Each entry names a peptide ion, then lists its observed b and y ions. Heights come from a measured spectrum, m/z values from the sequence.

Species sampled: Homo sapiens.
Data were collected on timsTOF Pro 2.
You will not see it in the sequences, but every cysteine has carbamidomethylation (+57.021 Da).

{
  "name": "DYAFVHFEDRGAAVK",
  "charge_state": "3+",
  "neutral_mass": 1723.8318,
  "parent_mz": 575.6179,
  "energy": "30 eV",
  "MZ": [279.098, 301.193, 317.218, 350.135, 358.706, 445.277, 496.762, 497.203, 565.291, 596.271, 601.378, 614.825, 640.788, 688.359, 704.818, 723.878, 733.330, 740.336, 789.870, 805.410, 845.448, 880.399, 992.516, 1009.441, 1129.575, 1479.665],
  "int": [36, 31, 19, 77, 22, 19, 27, 21, 71, 16, 33, 50, 18, 59, 21, 100, 24, 21, 34, 29, 9, 13, 23, 15, 9, 14],
  "assignment": ["b2", "y6^2+", "y3", "b3", "y7^2+", "y5", "y9^2+", "b4", "y10^2+", "b5", "y6", "y11^2+", "b10^2+", "y12^2+", "b12^2+", "y13^2+", "b6", "b13^2+", "b14^2+", "y14^2+", "y8", "b7", "y9", "b8", "y10", "b13"]
}

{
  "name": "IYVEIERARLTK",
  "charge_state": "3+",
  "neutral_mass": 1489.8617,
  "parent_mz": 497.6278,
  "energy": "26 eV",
  "MZ": [277.155, 437.267, 493.809, 517.346, 558.330, 588.383, 607.864, 689.396],
  "int": [20, 8, 20, 18, 10, 6, 100, 63],
  "assignment": ["b2", "y7^2+", "y8^2+", "y4", "y9^2+", "y5", "y10^2+", "y11^2+"]
}

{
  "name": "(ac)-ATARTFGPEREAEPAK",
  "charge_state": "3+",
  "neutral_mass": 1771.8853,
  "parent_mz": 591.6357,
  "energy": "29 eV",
  "MZ": [315.203, 442.241, 542.275, 543.289, 565.291, 615.809, 665.331, 729.852, 747.378, 778.379, 800.426, 813.897, 973.474],
  "int": [20, 29, 18, 20, 50, 41, 39, 87, 25, 43, 4, 100, 13],
  "assignment": ["y3", "b4", "y10^2+", "b5", "b10^2+", "y11^2+", "b12^2+", "b13^2+", "b7", "b14^2+", "y7", "b15^2+", "b9"]
}

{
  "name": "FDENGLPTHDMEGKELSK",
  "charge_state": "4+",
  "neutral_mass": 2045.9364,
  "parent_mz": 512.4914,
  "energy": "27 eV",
  "MZ": [263.103, 331.198, 476.271, 563.210, 637.806, 686.332, 742.874, 771.385, 790.430, 828.406, 1036.498],
  "int": [89, 66, 56, 82, 98, 93, 100, 59, 44, 81, 55],
  "assignment": ["b2", "y6^2+", "y4", "b5", "y11^2+", "y12^2+", "y13^2+", "y14^2+", "y7", "y15^2+", "y9"]
}

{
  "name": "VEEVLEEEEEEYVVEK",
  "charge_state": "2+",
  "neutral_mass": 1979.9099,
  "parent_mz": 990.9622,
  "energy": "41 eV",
  "MZ": [229.118, 276.155, 358.161, 375.224, 457.229, 474.292, 570.313, 637.356, 699.356, 766.398, 828.399, 895.441, 957.441, 1024.483, 1086.484, 1153.526, 1215.526, 1282.568, 1344.569, 1411.611, 1507.632, 1524.695, 1606.701],
  "int": [58, 79, 81, 57, 70, 100, 63, 33, 34, 30, 45, 33, 16, 43, 36, 22, 46, 38, 21, 32, 30, 10, 23],
  "assignment": ["b2", "y2", "b3", "y3", "b4", "y4", "b5", "y5", "b6", "y6", "b7", "y7", "b8", "y8", "b9", "y9", "b10", "y10", "b11", "y11", "b12", "y12", "b13"]
}

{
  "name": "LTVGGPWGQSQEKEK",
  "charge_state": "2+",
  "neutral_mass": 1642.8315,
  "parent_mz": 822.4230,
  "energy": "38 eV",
  "MZ": [428.250, 896.462, 933.464, 983.495, 1330.639],
  "int": [100, 57, 9, 71, 93],
  "assignment": ["b5", "b9", "y8", "b10", "y12"]
}

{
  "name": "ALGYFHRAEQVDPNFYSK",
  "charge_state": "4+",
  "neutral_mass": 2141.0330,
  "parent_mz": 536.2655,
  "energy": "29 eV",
  "MZ": [234.145, 397.208, 544.277, 552.282, 587.294, 658.320, 694.341, 755.372, 795.887, 799.889, 869.421, 870.399, 1173.580],
  "int": [47, 62, 34, 35, 78, 55, 100, 24, 38, 48, 38, 20, 45],
  "assignment": ["y2", "y3", "y4", "b5", "b10^2+", "y5", "b12^2+", "y6", "y13^2+", "b14^2+", "y14^2+", "y7", "b10"]
}

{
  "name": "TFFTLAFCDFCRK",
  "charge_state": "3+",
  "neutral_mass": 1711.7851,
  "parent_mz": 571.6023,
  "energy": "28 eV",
  "MZ": [249.123, 303.214, 443.189, 516.723, 552.242, 608.784, 610.313, 659.308, 681.361, 725.340, 732.842, 806.376, 885.371, 1032.439, 1103.476, 1103.487, 1216.560],
  "int": [66, 4, 56, 48, 70, 100, 25, 65, 4, 23, 85, 40, 23, 20, 25, 37, 29],
  "assignment": ["b2", "y2", "y6^2+", "y7^2+", "y8^2+", "y9^2+", "y4", "y10^2+", "b6", "y5", "y11^2+", "y12^2+", "y6", "y7", "y8", "b9", "y9"]
}

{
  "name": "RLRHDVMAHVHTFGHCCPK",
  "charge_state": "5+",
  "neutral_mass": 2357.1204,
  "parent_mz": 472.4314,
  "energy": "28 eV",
  "MZ": [339.693, 404.196, 426.294, 454.748, 490.266, 503.715, 558.796, 564.227, 572.245, 608.330, 676.859, 701.286, 758.307, 829.428, 905.376, 979.525, 1006.423],
  "int": [66, 56, 33, 92, 68, 44, 73, 85, 100, 59, 76, 74, 48, 62, 33, 35, 25],
  "assignment": ["b5^2+", "y3", "b3", "b7^2+", "b8^2+", "y8^2+", "b9^2+", "y4", "y9^2+", "b10^2+", "b11^2+", "y5", "y6", "b14^2+", "y7", "b8", "y8"]
}

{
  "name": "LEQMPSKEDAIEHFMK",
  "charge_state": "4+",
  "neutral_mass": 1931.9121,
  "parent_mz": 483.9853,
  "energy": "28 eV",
  "MZ": [278.153, 371.193, 425.222, 502.233, 529.745, 562.281, 565.263, 624.308, 667.824, 686.318, 686.327, 691.323, 716.350, 781.871, 804.407, 875.444, 910.421, 990.471, 1058.482, 1119.514, 1247.609, 1334.641],
  "int": [28, 47, 19, 22, 29, 100, 37, 36, 49, 44, 28, 86, 66, 48, 71, 35, 41, 35, 19, 33, 15, 13],
  "assignment": ["y2", "b3", "y3", "b4", "b9^2+", "y4", "b10^2+", "y10^2+", "y11^2+", "b6", "b12^2+", "y5", "y12^2+", "y13^2+", "y6", "y7", "y15^2+", "y8", "b9", "y9", "y10", "y11"]
}

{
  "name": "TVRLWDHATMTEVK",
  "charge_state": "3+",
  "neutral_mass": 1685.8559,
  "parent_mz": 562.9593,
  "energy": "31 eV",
  "MZ": [246.181, 357.224, 375.224, 454.741, 458.731, 476.271, 490.259, 516.245, 540.783, 606.303, 607.312, 609.285, 656.388, 656.827, 665.827, 708.360, 721.348, 770.882, 771.415, 779.397, 908.474, 916.456, 979.511, 1211.599, 1441.689],
  "int": [35, 19, 38, 90, 27, 28, 44, 30, 80, 25, 34, 24, 20, 52, 23, 87, 100, 31, 49, 71, 17, 3, 18, 29, 18],
  "assignment": ["y2", "b3", "y3", "b7^2+", "y8^2+", "y4", "b8^2+", "y9^2+", "b9^2+", "b10^2+", "y5", "y10^2+", "b5", "b11^2+", "y11^2+", "y6", "b12^2+", "b13^2+", "b6", "y7", "b7", "y8", "b8", "b10", "b12"]
}